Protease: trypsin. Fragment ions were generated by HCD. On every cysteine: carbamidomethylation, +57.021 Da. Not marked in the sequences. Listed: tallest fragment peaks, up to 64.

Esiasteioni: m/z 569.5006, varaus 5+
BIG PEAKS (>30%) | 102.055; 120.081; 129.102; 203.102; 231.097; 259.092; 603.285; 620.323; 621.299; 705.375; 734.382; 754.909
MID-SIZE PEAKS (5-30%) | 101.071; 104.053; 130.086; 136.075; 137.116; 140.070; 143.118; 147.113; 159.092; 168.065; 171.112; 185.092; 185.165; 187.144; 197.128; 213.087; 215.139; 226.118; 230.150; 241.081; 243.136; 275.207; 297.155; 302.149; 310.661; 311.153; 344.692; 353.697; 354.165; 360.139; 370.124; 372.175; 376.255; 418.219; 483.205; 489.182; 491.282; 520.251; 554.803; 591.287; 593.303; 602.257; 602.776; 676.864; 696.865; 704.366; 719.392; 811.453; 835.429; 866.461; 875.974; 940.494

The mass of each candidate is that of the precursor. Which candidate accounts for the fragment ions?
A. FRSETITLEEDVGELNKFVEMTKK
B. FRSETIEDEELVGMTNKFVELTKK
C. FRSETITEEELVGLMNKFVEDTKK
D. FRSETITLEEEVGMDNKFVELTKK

Select C (FRSETITEEELVGLMNKFVEDTKK).

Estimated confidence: 99%
Ion assignments:
ion	m/z
Imm-E	102.055
Imm-M	104.053
Imm-F	120.081
y1-H2O	129.102
y1-NH3	130.086
internal GL-CO	143.118
y1	147.113
internal GL	171.112
internal TI-CO	187.144
internal TI-H2O	197.128
internal ET-CO	203.102
internal ET-H2O	213.087
internal TI	215.139
internal TK	230.150
internal ET	231.097
internal EE-H2O	241.081
internal EL	243.136
internal EE	259.092
y2	275.207
b5-H2O++	302.149
b5++	311.153
internal EEL-H2O	354.165
internal TEE	360.139
internal EEL	372.175
y3	376.255
b7++	418.219
internal TEEE	489.182
y4	491.282
b4	520.251
y9++	554.803
a5	593.303
b10-H2O++	602.776
b5-H2O	603.285
y5	620.323
b5	621.299
y11++	676.864
y12-NH3++	696.865
y12++	705.375
y6	719.392
b6	734.382
y13++	754.909
y14++	811.453
b7	835.429
y7	866.461
y15++	875.974
y16++	940.494